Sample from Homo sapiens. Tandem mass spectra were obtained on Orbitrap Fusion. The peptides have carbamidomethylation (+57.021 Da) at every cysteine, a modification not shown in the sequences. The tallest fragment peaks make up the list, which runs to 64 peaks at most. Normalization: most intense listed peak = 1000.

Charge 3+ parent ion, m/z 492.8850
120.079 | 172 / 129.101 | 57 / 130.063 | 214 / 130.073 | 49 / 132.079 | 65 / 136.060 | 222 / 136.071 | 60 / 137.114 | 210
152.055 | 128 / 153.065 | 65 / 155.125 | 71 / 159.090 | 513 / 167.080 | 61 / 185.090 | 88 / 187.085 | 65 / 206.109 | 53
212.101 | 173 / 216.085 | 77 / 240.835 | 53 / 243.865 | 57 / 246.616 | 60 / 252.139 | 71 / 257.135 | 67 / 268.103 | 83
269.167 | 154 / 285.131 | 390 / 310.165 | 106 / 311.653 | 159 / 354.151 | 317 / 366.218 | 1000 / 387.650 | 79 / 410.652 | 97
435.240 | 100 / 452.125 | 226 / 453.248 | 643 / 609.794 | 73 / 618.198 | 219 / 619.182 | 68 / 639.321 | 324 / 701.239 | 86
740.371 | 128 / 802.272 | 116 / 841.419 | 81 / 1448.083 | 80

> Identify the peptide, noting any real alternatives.
FHS[Phospho]PSTTWSPNK[Label:13C(6)15N(2)]
Chance of being right: 0.98
Next best: n/a

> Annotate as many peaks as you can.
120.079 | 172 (F immonium) / 129.101 | 57 (?) / 130.063 | 214 (?) / 130.073 | 49 (?) / 132.079 | 65 (?) / 136.060 | 222 (?) / 136.071 | 60 (?) / 137.114 | 210 (y(1)-H2O)
152.055 | 128 (?) / 153.065 | 65 (?) / 155.125 | 71 (y(1)) / 159.090 | 513 (W immonium) / 167.080 | 61 (int. PS-H2O) / 185.090 | 88 (int. PS) / 187.085 | 65 (?) / 206.109 | 53 (?)
212.101 | 173 (int. PN) / 216.085 | 77 (?) / 240.835 | 53 (?) / 243.865 | 57 (?) / 246.616 | 60 (?) / 252.139 | 71 (y(2)-NH3) / 257.135 | 67 (a(2)) / 268.103 | 83 (?)
269.167 | 154 (y(2)) / 285.131 | 390 (b(2)) / 310.165 | 106 (?) / 311.653 | 159 (y(5)-NH3²⁺) / 354.151 | 317 (b(3)-H3PO4) / 366.218 | 1000 (y(3)) / 387.650 | 79 (?) / 410.652 | 97 (b(7)-H2O²⁺)
435.240 | 100 (y(4)-H2O) / 452.125 | 226 (b(3)) / 453.248 | 643 (y(4)) / 609.794 | 73 (?) / 618.198 | 219 (b(5)-H2O) / 619.182 | 68 (?) / 639.321 | 324 (y(5)) / 701.239 | 86 (?)
740.371 | 128 (y(6)) / 802.272 | 116 (?) / 841.419 | 81 (y(7)) / 1448.083 | 80 (?)